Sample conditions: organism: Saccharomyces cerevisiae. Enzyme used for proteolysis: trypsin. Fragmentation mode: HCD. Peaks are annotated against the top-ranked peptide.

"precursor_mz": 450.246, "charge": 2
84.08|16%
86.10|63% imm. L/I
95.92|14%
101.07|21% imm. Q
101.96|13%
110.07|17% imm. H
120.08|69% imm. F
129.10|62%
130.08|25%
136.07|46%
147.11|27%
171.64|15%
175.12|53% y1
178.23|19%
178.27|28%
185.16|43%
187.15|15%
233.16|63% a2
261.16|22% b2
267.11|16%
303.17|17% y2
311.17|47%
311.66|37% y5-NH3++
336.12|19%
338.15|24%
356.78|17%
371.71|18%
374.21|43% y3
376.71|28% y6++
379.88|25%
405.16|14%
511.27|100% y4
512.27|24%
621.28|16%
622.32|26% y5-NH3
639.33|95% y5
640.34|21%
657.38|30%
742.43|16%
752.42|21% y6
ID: FLQHAQR
Assignment confidence: almost certain
Modifications: none | Elemental formula: C40H62N14O10 | Calculated monoisotopic mass: 898.4773 Da | Matched intensity: 53% | Bonds covered: 6 of 6 | Cleavage: one end was not made by the enzyme